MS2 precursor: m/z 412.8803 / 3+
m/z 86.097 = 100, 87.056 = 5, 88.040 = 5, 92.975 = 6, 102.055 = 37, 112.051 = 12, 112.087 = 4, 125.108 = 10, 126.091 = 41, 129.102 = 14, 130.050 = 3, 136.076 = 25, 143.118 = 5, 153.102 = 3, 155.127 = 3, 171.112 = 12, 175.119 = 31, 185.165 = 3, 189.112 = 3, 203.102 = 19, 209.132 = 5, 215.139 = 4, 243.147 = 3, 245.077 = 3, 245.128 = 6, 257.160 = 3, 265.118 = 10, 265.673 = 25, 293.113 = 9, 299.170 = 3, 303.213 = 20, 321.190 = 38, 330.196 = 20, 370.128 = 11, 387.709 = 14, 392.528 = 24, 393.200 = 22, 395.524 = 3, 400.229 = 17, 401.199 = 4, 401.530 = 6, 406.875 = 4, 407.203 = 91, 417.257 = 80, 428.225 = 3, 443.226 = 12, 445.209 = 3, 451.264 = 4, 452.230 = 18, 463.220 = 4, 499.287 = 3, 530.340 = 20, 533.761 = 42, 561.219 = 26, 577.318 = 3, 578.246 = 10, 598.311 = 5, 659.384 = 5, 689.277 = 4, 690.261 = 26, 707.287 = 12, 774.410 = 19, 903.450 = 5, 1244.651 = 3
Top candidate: [Acetyl]-KYEDEINKR
Probability correct: 0.99
Modifications: acetylation on the N-terminus
Elemental formula: C53H85N15O19
Calculated monoisotopic mass: 1235.6146 Da
Mass error: +3.6 ppm
Share of listed intensity explained: 78%
Cleavages seen: 8 of 8
Peaks accounted for: 86.10 [imm(L/I)] | 87.06 [imm(N)] | 88.04 [imm(D)] | 102.06 [imm(E)] | 112.09 [imm(R-NH3)] | 136.08 [imm(Y)] | 143.12 [a1] | 171.11 [b1] | 175.12 [y1] | 209.13 [y3++] | 243.15 [internal NK] | 245.08 [internal ED] | 257.16 [y4-NH3++] | 265.12 [internal YE-CO] | 265.67 [y4++] | 293.11 [internal YE] | 303.21 [y2] | 321.19 [y5-H2O++] | 330.20 [y5++] | 387.71 [y6++] | 400.23 [y3-NH3] | 406.88 [precursor-H2O+++] | 407.20 [precursor-NH3+++] | 417.26 [y3] | 443.23 [y7-H2O++] | 445.21 [b3-H2O] | 452.23 [y7++] | 463.22 [b3] | 530.34 [y4] | 533.76 [y8++] | 561.22 [b4-NH3] | 578.25 [b4] | 659.38 [y5] | 689.28 [b5-H2O] | 690.26 [b5-NH3] | 707.29 [b5] | 774.41 [y6] | 903.45 [y7]

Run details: Sample species: Homo sapiens. Recorded for this sample: strain: A549; material: cells; treatment: TNF-alpha; extract: FLAG-TNF receptor complex pull-down, in-gel digestion; method: SILAC labelling; fraction: 5. The technique used to fragment the peptides was HCD.